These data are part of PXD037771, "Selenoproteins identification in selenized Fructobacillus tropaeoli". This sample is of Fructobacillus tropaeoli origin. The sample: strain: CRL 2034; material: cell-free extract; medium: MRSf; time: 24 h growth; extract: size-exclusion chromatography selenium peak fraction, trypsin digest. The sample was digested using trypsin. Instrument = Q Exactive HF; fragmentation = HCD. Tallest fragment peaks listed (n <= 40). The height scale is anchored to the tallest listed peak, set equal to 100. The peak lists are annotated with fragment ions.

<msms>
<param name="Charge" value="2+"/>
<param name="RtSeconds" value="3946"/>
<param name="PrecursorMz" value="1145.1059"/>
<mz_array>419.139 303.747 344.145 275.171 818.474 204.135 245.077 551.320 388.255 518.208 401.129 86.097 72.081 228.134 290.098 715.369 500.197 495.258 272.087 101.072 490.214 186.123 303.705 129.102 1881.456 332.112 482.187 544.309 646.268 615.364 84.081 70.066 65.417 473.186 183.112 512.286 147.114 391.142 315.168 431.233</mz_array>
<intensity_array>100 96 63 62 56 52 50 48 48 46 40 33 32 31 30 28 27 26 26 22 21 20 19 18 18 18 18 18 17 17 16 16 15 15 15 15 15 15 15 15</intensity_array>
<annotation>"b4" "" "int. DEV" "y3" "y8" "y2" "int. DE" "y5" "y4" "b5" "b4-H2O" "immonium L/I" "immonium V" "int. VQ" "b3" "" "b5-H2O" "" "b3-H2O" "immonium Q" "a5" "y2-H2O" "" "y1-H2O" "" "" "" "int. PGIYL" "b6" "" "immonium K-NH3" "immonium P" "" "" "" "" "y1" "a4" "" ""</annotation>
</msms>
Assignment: SSDEVQVGNLLTVEPGIYLAGK
Probability correct: 90%
Theoretical neutral mass: 2288.1900 Da
Mass error: +3.2 ppm
Explained intensity: 74%
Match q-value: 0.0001
Observed mass: 2288.197 Da